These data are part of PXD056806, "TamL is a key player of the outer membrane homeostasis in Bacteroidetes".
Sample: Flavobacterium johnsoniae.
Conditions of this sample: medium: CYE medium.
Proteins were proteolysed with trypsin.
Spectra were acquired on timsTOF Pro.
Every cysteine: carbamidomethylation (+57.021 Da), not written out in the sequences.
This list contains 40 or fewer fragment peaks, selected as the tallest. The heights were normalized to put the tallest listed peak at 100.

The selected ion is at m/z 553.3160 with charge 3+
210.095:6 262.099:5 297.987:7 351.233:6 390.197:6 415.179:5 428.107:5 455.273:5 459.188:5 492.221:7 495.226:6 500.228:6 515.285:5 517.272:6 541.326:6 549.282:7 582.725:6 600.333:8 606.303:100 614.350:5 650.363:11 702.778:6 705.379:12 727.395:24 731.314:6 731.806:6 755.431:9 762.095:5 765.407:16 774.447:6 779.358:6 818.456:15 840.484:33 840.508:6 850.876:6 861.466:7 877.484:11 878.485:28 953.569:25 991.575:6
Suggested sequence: VVVKDGEILVGCLTR
ID confidence: 90%
Formula: C72H128N20O22S
Calculated mass: 1656.9233 Da
Error: +1.7 ppm
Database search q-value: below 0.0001
Protein: Cytosol non-specific dipeptidase (SAMN05444388_105146, A0A1M5NW97)
Species: Flavobacterium johnsoniae
Neutral mass: 1656.926 Da
Order not shown by the fragments: V1-E7, C12-R15
Interpreted peaks:
415.179,int DGEI
549.282,y(4)
606.303,y(5)
705.379,y(6)
727.395,b(7)
818.456,y(7)
840.484,b(8)
953.569,b(9)